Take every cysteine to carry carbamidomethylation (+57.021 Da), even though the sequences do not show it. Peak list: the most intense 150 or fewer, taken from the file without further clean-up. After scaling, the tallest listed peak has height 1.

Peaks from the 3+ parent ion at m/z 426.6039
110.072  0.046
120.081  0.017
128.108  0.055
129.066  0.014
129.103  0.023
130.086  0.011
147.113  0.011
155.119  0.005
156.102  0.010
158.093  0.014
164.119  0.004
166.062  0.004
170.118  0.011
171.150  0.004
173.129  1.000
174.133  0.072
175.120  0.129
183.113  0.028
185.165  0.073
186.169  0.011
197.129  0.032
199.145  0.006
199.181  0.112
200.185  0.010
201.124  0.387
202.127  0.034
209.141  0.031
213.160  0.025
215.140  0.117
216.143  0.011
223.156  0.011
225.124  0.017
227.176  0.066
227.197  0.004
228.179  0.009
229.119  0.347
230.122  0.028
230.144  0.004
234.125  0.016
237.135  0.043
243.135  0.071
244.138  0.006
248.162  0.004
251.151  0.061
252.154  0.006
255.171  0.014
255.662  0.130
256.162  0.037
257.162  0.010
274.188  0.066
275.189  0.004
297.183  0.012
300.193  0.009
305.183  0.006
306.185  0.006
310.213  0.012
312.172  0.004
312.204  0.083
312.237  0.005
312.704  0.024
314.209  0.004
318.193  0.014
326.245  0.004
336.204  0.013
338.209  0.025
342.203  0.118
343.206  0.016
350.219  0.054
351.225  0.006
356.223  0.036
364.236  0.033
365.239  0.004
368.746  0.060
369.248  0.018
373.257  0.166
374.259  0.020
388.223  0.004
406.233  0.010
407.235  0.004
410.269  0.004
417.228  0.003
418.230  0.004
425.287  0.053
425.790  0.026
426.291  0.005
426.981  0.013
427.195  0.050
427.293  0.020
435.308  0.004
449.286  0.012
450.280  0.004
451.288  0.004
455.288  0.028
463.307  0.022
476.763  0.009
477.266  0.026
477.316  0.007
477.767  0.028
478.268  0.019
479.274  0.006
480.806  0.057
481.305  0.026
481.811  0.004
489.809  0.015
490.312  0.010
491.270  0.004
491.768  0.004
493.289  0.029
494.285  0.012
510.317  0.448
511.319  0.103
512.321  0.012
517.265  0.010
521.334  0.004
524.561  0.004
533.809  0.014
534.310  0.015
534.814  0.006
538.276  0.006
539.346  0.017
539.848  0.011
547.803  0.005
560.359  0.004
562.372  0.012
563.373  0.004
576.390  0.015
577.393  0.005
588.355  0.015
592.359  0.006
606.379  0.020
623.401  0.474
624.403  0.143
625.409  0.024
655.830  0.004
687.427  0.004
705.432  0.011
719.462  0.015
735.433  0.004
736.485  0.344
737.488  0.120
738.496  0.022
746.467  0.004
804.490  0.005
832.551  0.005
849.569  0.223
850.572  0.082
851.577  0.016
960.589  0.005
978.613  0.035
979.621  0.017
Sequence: SLVEIILHVVR
Conf.: firm
Theoretical neutral mass: 1276.7867 Da
Share of listed intensity explained: 88%
Bond coverage: 9 of 10
Protein: 26S proteasome non-ATPase regulatory subunit 13 (PSMD13, Q9UNM6)
Taxon: Homo sapiens
Measured neutral mass: 1276.790 Da
Order not shown by the fragments: S1-L2
Ion assignments:
m/z 110.072: H immonium
m/z 158.093: y1-NH3
m/z 171.150: internal VV-CO
m/z 173.129: a2
m/z 174.133: a2 iso1
m/z 175.120: y1
m/z 183.113: b2-H2O
m/z 185.165: internal LV-CO
m/z 186.169: internal LV-CO iso1
m/z 199.145: internal VV
m/z 199.181: internal II-CO
m/z 200.185: internal II-CO iso1
m/z 201.124: b2
m/z 202.127: b2 iso1
m/z 209.141: internal HV-CO
m/z 213.160: internal LV
m/z 215.140: internal EI-CO
m/z 216.143: internal EI-CO iso1
m/z 223.156: internal LH-CO
m/z 225.124: internal EI-H2O
m/z 227.176: internal II
m/z 228.179: internal II iso1
m/z 229.119: internal VE
m/z 230.122: internal VE iso1
m/z 237.135: internal HV
m/z 243.135: internal EI
m/z 244.138: internal EI iso1
m/z 251.151: internal LH
m/z 252.154: internal LH iso1
m/z 255.662: y4++
m/z 256.162: y4++ iso1
m/z 257.162: y2-NH3
m/z 274.188: y2
m/z 275.189: y2 iso1
m/z 300.193: b3
m/z 312.204: y5++
m/z 312.704: y5++ iso1
m/z 336.204: internal HVV
m/z 342.203: internal LVE
m/z 343.206: internal LVE iso1
m/z 350.219: internal LHV
m/z 351.225: internal LHV iso1
m/z 364.236: internal ILH
m/z 365.239: internal ILH iso1
m/z 368.746: y6++
m/z 369.248: y6++ iso1
m/z 373.257: y3
m/z 374.259: y3 iso1
m/z 449.286: internal LHVV
m/z 455.288: internal LVEI
m/z 463.307: internal ILHV
m/z 477.316: internal IILH
m/z 480.806: y8-H2O++
m/z 481.305: y8-H2O++ iso1
m/z 481.811: y8-H2O++ iso2
m/z 489.809: y8++
m/z 490.312: y8++ iso1
m/z 493.289: y4-NH3
m/z 510.317: y4
m/z 511.319: y4 iso1
m/z 512.321: y4 iso2
m/z 539.346: y9++
m/z 539.848: y9++ iso1
m/z 606.379: y5-NH3
m/z 623.401: y5
m/z 624.403: y5 iso1
m/z 625.409: y5 iso2
m/z 719.462: y6-NH3
m/z 736.485: y6
m/z 737.488: y6 iso1
m/z 738.496: y6 iso2
m/z 832.551: y7-NH3
m/z 849.569: y7
m/z 850.572: y7 iso1
m/z 851.577: y7 iso2
m/z 978.613: y8
m/z 979.621: y8 iso1

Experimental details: Source organism: Homo sapiens. Frag. method: HCD.